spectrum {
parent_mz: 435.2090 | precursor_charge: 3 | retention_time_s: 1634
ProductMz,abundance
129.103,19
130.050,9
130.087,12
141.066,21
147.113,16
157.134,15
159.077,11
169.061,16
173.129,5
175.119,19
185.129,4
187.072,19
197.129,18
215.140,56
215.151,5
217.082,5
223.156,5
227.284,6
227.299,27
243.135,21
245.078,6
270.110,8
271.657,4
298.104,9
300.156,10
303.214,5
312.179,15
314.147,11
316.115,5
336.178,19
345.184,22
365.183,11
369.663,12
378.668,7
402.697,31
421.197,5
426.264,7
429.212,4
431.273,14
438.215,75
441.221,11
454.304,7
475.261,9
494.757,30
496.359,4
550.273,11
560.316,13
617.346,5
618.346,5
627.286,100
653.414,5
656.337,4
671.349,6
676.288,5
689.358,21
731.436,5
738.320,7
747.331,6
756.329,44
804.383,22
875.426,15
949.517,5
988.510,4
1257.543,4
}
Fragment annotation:
147.113 y1 +K
303.214 y2 +R
431.273 y3 +Q
560.316 y4 +E
689.358 y5 +E
345.184 y5++
804.383 y6 +D
402.697 y6++
875.426 y7 +A
438.215 y7++
988.510 y8 +L
494.757 y8++
187.072 b2 +EG
316.115 b3 +E
129.103 y1-H2O
130.087 y1-NH3
271.657 y4-H2O++
671.349 y5-H2O
336.178 y5-H2O++
550.273 y9-H2O++
169.061 b2-H2O
298.104 b3-H2O
159.077 a2
157.134 LA-CO internal
185.129 LA internal
215.140 EL-CO internal
217.082 DE-CO internal
243.135 EL internal
245.078 DE internal
300.156 GEL internal
Proposed sequence: EGELADEEQRK
Match probability: 0.99
Mods: none
Molecular formula: C52H86N16O23
Precursor error: -0.0 ppm
Intensity explained: 55%
Cleavages seen: 9 of 10
Measured neutral mass: 1302.605 Da
Order not fixed by the main ion series: E1-G2

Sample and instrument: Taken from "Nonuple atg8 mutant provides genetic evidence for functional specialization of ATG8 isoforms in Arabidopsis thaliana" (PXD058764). This one is from Arabidopsis thaliana. Recorded for this sample: strain: Col-0; material: seedlings, 7-day-old; extract: streptavidin pull-down of biotinylated proteins, on-bead trypsin digest. The enzyme used for digestion was trypsin. The instrument was Orbitrap Exploris 480, and the fragmentation method was HCD.